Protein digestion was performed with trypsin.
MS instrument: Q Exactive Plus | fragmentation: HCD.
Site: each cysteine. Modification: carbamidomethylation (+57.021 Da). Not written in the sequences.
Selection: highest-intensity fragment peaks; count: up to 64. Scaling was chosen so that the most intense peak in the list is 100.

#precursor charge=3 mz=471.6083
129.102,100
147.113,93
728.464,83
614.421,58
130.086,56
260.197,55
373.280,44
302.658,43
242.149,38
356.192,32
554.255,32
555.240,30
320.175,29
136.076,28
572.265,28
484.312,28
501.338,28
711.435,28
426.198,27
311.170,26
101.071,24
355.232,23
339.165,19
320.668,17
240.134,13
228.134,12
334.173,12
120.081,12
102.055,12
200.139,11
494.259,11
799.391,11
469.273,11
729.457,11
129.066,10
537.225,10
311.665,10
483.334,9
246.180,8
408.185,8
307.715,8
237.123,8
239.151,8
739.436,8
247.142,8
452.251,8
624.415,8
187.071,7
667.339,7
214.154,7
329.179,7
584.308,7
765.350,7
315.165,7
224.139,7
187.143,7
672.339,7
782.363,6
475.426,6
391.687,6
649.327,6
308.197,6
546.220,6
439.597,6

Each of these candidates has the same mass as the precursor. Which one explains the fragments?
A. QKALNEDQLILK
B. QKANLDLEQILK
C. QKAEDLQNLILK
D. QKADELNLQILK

Selected: D, QKADELNLQILK. b and y ion matches: 8 for A, 5 for B, 6 for C and 10 for D.

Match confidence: secure
Assigned peaks: y1 (147.113), y2 (260.197), y3 (373.280), y3²⁺ (187.143), y4 (501.338), y5 (614.421), y5²⁺ (307.715), y6 (728.464), b5 (572.265), b7 (799.391), y1-H2O (129.102), y1-NH3 (130.086), y4-NH3 (484.312), y6-NH3 (711.435), b2-H2O (239.151), b2-NH3 (240.134), b3-NH3 (311.170), b4-NH3 (426.198), b5-H2O (554.255), b5-NH3 (555.240), b6-H2O (667.339), b6-H2O²⁺ (334.173), b7-NH3 (782.363), b7-NH3²⁺ (391.687), a1 (101.071), AD internal (187.071), KA internal (200.139), LQ-CO internal (214.154), LN internal (228.134), LQ internal (242.149), KAD internal (315.165), LQI internal (355.232), NLQ internal (356.192), LNLQ internal (469.273), imm E (102.055)